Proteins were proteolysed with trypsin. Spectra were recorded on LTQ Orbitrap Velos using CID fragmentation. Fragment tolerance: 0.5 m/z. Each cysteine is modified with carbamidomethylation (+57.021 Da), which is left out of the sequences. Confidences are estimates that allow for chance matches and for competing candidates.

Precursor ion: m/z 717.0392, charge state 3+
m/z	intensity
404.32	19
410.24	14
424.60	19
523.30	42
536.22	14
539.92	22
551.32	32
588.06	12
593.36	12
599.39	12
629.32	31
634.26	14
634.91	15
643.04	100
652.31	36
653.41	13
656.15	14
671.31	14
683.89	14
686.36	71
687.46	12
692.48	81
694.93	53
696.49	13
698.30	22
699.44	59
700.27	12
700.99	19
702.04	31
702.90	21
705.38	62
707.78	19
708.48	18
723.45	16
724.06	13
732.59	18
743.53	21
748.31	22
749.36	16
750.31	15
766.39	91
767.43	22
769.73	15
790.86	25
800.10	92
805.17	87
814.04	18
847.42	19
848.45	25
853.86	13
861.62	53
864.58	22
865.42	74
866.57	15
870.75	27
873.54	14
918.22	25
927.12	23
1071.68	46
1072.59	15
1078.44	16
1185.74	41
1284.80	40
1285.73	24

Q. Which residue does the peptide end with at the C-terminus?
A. The residue is arginine (R).

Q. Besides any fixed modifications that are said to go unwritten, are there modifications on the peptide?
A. No modifications to list.

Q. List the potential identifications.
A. GPAALLYGGSAIGGVVNTFDNR
P(correct): 0.99

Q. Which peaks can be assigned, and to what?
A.
404.32 y3
551.32 y4
652.31 y5
766.39 y6
865.42 y7
1078.44 y10
539.92 y10^2
732.59 y15^2
814.04 y16^2
870.75 y17^2
927.12 y18^2
410.24 b5
523.30 b6
686.36 b7
743.53 b8
1071.68 b12
536.22 b12^2
1185.74 b14
593.36 b14^2
1284.80 b15
643.04 b15^2
692.48 b16^2
800.10 b18^2
873.54 b19^2
748.31 y6-H2O
847.42 y7-H2O
848.45 y7-NH3
864.58 b19-H2O^2
653.41 y5 13C
687.46 b7 13C
767.43 y6 13C
866.57 y7 13C
1072.59 b12 13C
1285.73 b15 13C

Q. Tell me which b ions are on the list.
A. b5, b6, b7, b8, b12, b14, b15, b16, b18 and b19.

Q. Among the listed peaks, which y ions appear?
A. y3, y4, y5, y6, y7, y10, y15, y16, y17 and y18.

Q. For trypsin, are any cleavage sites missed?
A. None.